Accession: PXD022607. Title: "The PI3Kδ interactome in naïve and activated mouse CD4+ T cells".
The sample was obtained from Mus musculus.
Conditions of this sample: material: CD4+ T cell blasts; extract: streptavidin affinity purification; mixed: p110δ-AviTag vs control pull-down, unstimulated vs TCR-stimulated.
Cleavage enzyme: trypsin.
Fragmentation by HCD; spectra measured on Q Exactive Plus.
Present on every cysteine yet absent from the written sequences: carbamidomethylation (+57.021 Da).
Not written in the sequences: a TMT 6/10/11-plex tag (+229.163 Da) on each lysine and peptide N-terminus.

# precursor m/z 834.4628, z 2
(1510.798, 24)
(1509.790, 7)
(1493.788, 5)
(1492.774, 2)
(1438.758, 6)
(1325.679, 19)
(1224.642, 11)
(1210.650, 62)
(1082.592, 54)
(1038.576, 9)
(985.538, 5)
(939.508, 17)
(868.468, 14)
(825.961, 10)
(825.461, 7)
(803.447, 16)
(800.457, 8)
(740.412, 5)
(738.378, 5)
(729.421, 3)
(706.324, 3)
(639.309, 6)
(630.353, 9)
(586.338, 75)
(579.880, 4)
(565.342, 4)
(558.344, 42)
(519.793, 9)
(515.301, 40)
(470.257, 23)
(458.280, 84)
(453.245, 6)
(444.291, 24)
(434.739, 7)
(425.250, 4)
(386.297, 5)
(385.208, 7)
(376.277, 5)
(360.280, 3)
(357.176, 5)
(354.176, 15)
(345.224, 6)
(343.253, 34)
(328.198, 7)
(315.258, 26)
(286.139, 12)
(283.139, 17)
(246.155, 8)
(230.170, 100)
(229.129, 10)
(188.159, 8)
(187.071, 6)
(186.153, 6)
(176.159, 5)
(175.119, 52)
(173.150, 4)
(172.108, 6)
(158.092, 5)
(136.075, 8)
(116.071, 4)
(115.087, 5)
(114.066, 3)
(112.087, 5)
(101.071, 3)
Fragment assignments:
* 175.12 = y1
* 246.16 = y2
* 345.22 = y3
* 444.29 = y4
* 630.35 = y6
* 729.42 = y7
* 800.46 = y8
* 985.54 = y10
* 1082.59 = y11
* 1210.65 = y13
* 1325.68 = y14
* 343.25 = b1
* 458.28 = b2
* 515.30 = b3
* 586.34 = b4
* 740.41 = b6
* 868.47 = b7
* 939.51 = b8
* 1038.58 = b9
* 1224.64 = b11
* 158.09 = y1-NH3
* 229.13 = y2-NH3
* 328.20 = y3-NH3
* 315.26 = a1
* 558.34 = a4
* 825.46 = precursor-H2O^2
* 187.07 = int(GE)
* 283.14 = int(PGQ)
* 286.14 = int(VGE)
* 354.18 = int(APGQ)
* 357.18 = int(AVGE)
* 385.21 = int(VGEV)
* 453.25 = int(PGQAV)
* 101.07 = immonium Q
* 112.09 = immonium R-NH3
* 230.17 = whole tag
* 825.96 = precursor-H2O^2 iso1
Sequence: LDGAPGQAVGEVVAR, probability 99%
Formula: C69[13C]4H123N20[15N]O23; Theoretical neutral mass: 1666.9205 Da; Precursor mass error: -5.7 ppm; Matched intensity: 81%; Backbone bonds with an ion: 13 of 14; Organism: Mus musculus; Order taken from the database: G10-E11